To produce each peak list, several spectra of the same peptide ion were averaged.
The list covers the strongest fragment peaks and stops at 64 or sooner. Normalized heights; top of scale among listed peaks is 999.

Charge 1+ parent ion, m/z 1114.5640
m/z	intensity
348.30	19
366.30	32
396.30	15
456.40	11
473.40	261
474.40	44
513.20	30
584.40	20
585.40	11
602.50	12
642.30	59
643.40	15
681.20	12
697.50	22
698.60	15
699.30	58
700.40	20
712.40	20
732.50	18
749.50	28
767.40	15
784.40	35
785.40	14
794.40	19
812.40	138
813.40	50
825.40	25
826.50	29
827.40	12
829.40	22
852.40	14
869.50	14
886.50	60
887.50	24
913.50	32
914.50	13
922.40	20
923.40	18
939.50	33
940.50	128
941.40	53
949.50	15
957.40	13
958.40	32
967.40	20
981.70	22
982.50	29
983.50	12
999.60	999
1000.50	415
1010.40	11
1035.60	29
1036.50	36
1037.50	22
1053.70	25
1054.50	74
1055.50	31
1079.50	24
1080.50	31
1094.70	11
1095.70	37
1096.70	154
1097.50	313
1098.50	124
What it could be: {"DIHFEGLQR": "99%"}
PTMs: none
Share of listed intensity explained: 66%
Bond coverage: 5 of 8
Taxon: Escherichia coli
Order not shown by the fragments: H3-E5, G6-L7
Fragment assignments: y8 = 999.60, y8 13C = 1000.50, precursor-NH3 = 1097.50, y4 = 473.40, precursor-H2O = 1096.70, b7 = 812.40, b8 = 940.50, y7 = 886.50, b8 13C = 941.40, b7 13C = 813.40, y4 13C = 474.40, y7 13C = 887.50

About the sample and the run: Sample: Escherichia coli. Precursors were fragmented using CID. The fragment scans are low resolution (about ±0.5 m/z).